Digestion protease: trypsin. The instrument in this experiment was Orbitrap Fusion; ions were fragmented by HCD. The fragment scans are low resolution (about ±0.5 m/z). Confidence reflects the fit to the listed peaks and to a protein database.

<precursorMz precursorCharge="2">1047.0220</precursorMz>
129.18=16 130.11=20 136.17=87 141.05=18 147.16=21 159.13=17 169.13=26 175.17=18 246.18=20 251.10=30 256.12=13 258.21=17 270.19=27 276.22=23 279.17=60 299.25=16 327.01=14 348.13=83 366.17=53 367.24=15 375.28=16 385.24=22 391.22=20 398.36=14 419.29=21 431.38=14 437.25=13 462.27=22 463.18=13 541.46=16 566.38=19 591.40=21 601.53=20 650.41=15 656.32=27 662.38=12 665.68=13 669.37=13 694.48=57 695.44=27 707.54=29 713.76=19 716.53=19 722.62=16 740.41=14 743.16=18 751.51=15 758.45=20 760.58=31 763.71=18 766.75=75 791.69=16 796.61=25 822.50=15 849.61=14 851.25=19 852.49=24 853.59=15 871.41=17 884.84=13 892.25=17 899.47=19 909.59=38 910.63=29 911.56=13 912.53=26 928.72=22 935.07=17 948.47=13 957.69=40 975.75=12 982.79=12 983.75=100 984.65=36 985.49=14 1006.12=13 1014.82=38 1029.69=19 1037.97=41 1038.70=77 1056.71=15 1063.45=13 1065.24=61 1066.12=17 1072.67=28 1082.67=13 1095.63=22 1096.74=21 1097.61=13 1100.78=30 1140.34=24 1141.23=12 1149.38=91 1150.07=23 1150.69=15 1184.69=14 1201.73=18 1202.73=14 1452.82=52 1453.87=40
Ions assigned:
- 136.17: immonium Y
- 1037.97: precursor-H2O 2+
- 909.59: b9
- 1072.67: b10
- 796.61: b8
- 276.22: y2
- 462.27: y4
- 147.16: y1
- 591.40: y5
- 130.11: y1-NH3
- 1201.73: b11
- 258.21: y2-H2O
- 892.25: y8
- 541.46: b5
- 375.28: y3
- 129.18: a1 or y1-H2O
- 1202.73: b11 13C
- 1184.69: y10 or b11-NH3
- 662.38: y6
First choice: RPASEAALLYEETAESVEK
Reliability: 0.98
PTMs: none
Formula: C90H145N23O34
Calculated monoisotopic mass: 2092.0324 Da
Precursor error: -1.4 ppm
Explained intensity: 18%
Cleavages seen: 11 of 18
Residues the ladder does not order: R1-E5, A6-L8, E12-T13